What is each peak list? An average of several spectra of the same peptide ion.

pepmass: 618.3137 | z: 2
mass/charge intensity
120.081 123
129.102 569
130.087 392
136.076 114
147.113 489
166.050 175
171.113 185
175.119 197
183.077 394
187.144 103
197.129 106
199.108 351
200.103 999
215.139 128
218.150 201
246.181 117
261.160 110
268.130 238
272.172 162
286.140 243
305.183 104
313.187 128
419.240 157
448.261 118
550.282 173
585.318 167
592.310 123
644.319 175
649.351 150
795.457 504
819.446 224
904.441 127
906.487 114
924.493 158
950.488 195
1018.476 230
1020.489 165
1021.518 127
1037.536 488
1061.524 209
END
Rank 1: [+27.9949]-AVSMARPYNAK (confidence 98%)
PTMs: formylation on the N-terminus | Explained intensity: 44% | Backbone bonds with an ion: 7 of 10 | Order taken from the database: A1-V2, A5-R6, P7-Y8
Annotated peaks:
147.113	y1
218.150	y2
592.310	y5
819.446	y7
950.488	y8
199.108	b2
286.140	b3
644.319	b6
904.441	b8
1018.476	b9
129.102	y1-H2O
130.087	y1-NH3
1020.489	y9-NH3
268.130	b3-H2O
171.113	a2
136.076	Imm-Y

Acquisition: Sample from Escherichia coli. The peptide ions were fragmented by HCD.